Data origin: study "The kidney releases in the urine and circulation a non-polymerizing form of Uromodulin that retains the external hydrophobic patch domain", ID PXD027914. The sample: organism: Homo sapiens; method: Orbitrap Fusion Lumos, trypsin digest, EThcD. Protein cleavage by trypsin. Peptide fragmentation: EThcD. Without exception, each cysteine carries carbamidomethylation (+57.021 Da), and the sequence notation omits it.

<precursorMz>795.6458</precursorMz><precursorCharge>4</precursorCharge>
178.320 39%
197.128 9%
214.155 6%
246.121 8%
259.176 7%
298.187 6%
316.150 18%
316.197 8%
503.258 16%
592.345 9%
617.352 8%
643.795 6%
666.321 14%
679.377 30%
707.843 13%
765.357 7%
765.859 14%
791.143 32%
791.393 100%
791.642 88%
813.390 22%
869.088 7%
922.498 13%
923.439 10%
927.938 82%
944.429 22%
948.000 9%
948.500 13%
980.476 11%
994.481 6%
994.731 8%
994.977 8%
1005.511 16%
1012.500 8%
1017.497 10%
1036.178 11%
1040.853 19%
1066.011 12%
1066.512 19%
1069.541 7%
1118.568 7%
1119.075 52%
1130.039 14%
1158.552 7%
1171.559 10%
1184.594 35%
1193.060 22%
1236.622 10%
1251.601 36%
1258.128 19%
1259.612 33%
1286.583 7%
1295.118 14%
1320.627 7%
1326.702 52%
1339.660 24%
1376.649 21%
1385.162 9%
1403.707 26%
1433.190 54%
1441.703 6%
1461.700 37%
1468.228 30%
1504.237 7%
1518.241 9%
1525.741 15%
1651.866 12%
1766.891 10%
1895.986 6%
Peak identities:
* 1259.612 = y21++
* 869.088 = y22+++
* 923.439 = y23+++
* 246.121 = z2+
* 503.258 = z4+
* 666.321 = z5+
* 813.390 = z6+
* 944.429 = z7+
* 1171.559 = z9+
* 1286.583 = z10+
* 643.795 = z10++
* 707.843 = z11++
* 765.357 = z12++
* 927.938 = z15++
* 1066.011 = z17++
* 1130.039 = z18++
* 1158.552 = z19++
* 1251.601 = z21++
* 1295.118 = z22++
* 1376.649 = z23++
* 1433.190 = z24++
* 1461.700 = z25++
* 1518.241 = z26++
* 1012.500 = z26+++
* 259.176 = c2+
* 316.197 = c3+
* 592.345 = c5+
* 679.377 = c6+
* 922.498 = c9+
* 1326.702 = c12+
* 1651.866 = c15+
* 1766.891 = c16+
* 948.000 = c17++
* 1005.511 = c18++
* 1069.541 = c19++
* 1119.075 = c20++
* 1184.594 = c21++
* 1258.128 = c22++
* 1339.660 = c23++
* 1403.707 = c24++
* 1468.228 = c25++
* 1525.741 = c26++
* 214.155 = a2+
* 791.143 = parent-H2O++++
* 791.393 = parent-NH3++++
* 197.128 = int PV
* 791.642 = parent-NH3++++ isotope
* 948.500 = c17++ isotope
* 1066.512 = z17++ isotope
Interpretation: QLGIYSSVGQLYEPVDKDQVMFYKEDK
Probability: 0.99
Formula: C144H219N33O46S | Monoisotopic mass: 3178.5533 Da | Intensity explained: 83% | Neutral mass: 3178.554 Da